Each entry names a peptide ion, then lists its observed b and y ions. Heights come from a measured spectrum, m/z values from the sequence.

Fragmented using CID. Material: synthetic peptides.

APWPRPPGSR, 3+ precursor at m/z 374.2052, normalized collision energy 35
• (160.090, 1) [y3++]
• (169.097, 7) [b2+]
• (175.119, 1) [y1+]
• (208.616, 1) [y4++]
• (257.143, 1) [y5++]
• (262.151, 1) [y2+]
• (304.669, 1) [b5++]
• (335.193, 1) [y6++]
• (353.195, 1) [b6++]
• (355.176, 11) [b3+]
• (383.720, 52) [y7++]
• (401.722, 1) [b7++]
• (416.225, 1) [y4+]
• (452.229, 1) [b4+]
• (473.748, 1) [b9++]
• (476.759, 100) [y8++]
• (513.278, 3) [y5+]
• (525.286, 10) [y9++]
• (608.330, 1) [b5+]
• (669.379, 1) [y6+]
• (802.436, 1) [b7+]

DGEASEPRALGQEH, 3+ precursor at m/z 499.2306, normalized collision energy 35
• (143.063, 1) [y2++]
• (156.077, 3) [y1+]
• (173.056, 5) [b2+]
• (207.093, 1) [y3++]
• (285.119, 2) [y2+]
• (292.145, 1) [y5++]
• (302.098, 16) [b3+]
• (373.135, 11) [b4+]
• (405.714, 10) [y7++]
• (413.178, 2) [y3+]
• (421.686, 1) [b8++]
• (454.241, 37) [y8++]
• (457.204, 1) [b9++]
• (470.199, 9) [y4+]
• (513.746, 1) [b10++]
• (518.762, 15) [y9++]
• (542.257, 1) [b11++]
• (562.278, 100) [y10++]
• (583.283, 2) [y5+]
• (589.210, 11) [b6+]
• (597.797, 90) [y11++]
• (606.286, 1) [b12++]
• (654.321, 3) [y6+]
• (662.318, 14) [y12++]
• (670.807, 3) [b13++]
• (686.263, 1) [b7+]
• (690.829, 1) [y13++]
• (810.422, 1) [y7+]
• (842.364, 2) [b8+]
• (907.474, 1) [y8+]
• (913.401, 1) [b9+]
• (1026.485, 1) [b10+]
• (1194.586, 1) [y11+]
• (1211.565, 1) [b12+]

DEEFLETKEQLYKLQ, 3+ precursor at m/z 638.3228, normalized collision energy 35
• (245.077, 18) [b2+]
• (260.160, 4) [y2+]
• (276.163, 1) [y4++]
• (332.705, 2) [y5++]
• (374.119, 23) [b3+]
• (388.255, 19) [y3+]
• (396.734, 5) [y6++]
• (461.256, 3) [y7++]
• (496.732, 4) [b8++]
• (521.188, 22) [b4+]
• (525.303, 14) [y8++]
• (551.319, 73) [y4+]
• (561.253, 16) [b9++]
• (575.827, 32) [y9++]
• (625.283, 35) [b10++]
• (640.348, 1) [y10++]
• (664.403, 41) [y5+]
• (681.825, 62) [b11++]
• (696.890, 100) [y11++]
• (763.314, 24) [b6+]
• (763.357, 24) [b12++]
• (770.424, 90) [y12++]
• (792.461, 9) [y6+]
• (827.404, 10) [b13++]
• (834.946, 83) [y13++]
• (864.362, 10) [b7+]
• (883.946, 25) [b14++]
• (899.467, 1) [y14++]
• (921.504, 4) [y7+]
• (992.457, 6) [b8+]
• (1049.599, 1) [y8+]
• (1121.500, 6) [b9+]
• (1150.647, 1) [y9+]
• (1249.558, 4) [b10+]
• (1279.689, 1) [y10+]
• (1362.642, 1) [b11+]
• (1392.773, 1) [y11+]
• (1525.706, 1) [b12+]

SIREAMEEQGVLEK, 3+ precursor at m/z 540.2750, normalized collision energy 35
• (179.116, 1) [b3++]
• (195.123, 2) [y3++]
• (201.123, 5) [b2+]
• (273.168, 3) [y5++]
• (276.155, 17) [y2+]
• (279.156, 7) [b5++]
• (337.198, 6) [y6++]
• (344.676, 6) [b6++]
• (357.224, 9) [b3+]
• (389.239, 24) [y3+]
• (401.719, 9) [y7++]
• (409.197, 22) [b7++]
• (466.240, 14) [y8++]
• (473.719, 26) [b8++]
• (486.267, 13) [b4+]
• (488.308, 20) [y4+]
• (531.760, 100) [y9++]
• (537.748, 1) [b9++]
• (545.329, 17) [y5+]
• (557.304, 24) [b5+]
• (566.259, 19) [b10++]
• (567.279, 7) [y10++]
• (615.793, 10) [b11++]
• (672.335, 28) [b12++]
• (673.388, 25) [y6+]
• (688.345, 42) [b6+]
• (709.851, 15) [y12++]
• (736.856, 21) [b13++]
• (766.393, 5) [y13++]
• (802.430, 15) [y7+]
• (817.387, 17) [b7+]
• (931.473, 7) [y8+]
• (946.430, 4) [b8+]
• (1074.488, 1) [b9+]
• (1131.510, 1) [b10+]
• (1133.551, 1) [y10+]
• (1230.578, 1) [b11+]

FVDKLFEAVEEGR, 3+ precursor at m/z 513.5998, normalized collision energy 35
• (175.119, 1) [y1+]
• (181.095, 1) [y3++]
• (232.140, 8) [y2+]
• (245.616, 3) [y4++]
• (245.637, 3) [b4++]
• (247.144, 12) [b2+]
• (295.151, 15) [y5++]
• (302.179, 1) [b5++]
• (330.669, 8) [y6++]
• (361.183, 27) [y3+]
• (362.171, 7) [b3+]
• (375.713, 2) [b6++]
• (395.190, 3) [y7++]
• (440.234, 17) [b7++]
• (468.725, 3) [y8++]
• (475.753, 52) [b8++]
• (490.226, 100) [y4+]
• (490.266, 100) [b4+]
• (525.267, 17) [y9++]
• (525.287, 17) [b9++]
• (589.294, 37) [y5+]
• (589.314, 37) [y10++]
• (603.350, 3) [b5+]
• (646.828, 92) [y11++]
• (654.330, 8) [b11++]
• (660.331, 15) [y6+]
• (682.840, 1) [b12++]
• (696.362, 8) [y12++]
• (750.419, 5) [b6+]
• (789.374, 3) [y7+]
• (879.461, 11) [b7+]
• (936.442, 1) [y8+]
• (950.498, 31) [b8+]
• (1049.526, 5) [y9+]
• (1049.567, 5) [b9+]
• (1178.609, 1) [b10+]

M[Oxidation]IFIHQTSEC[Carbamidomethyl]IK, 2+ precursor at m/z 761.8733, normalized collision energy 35
• (260.197, 2) [y2+]
• (261.127, 8) [b2+]
• (369.179, 1) [y6++]
• (408.195, 34) [b3+]
• (420.228, 13) [y3+]
• (433.208, 1) [y7++]
• (444.226, 1) [b7++]
• (487.742, 1) [b8++]
• (501.737, 20) [y8++]
• (521.279, 7) [b4+]
• (549.270, 7) [y4+]
• (552.263, 1) [b9++]
• (558.279, 9) [y9++]
• (631.814, 43) [y10++]
• (632.278, 43) [b10++]
• (636.302, 15) [y5+]
• (658.338, 17) [b5+]
• (688.356, 5) [y11++]
• (688.820, 5) [b11++]
• (737.350, 29) [y6+]
• (786.397, 10) [b6+]
• (865.408, 36) [y7+]
• (887.444, 9) [b7+]
• (974.476, 3) [b8+]
• (1002.467, 100) [y8+]
• (1103.519, 13) [b9+]
• (1115.551, 36) [y9+]
• (1262.620, 26) [y10+]
• (1263.550, 15) [b10+]
• (1375.704, 1) [y11+]
• (1376.634, 13) [b11+]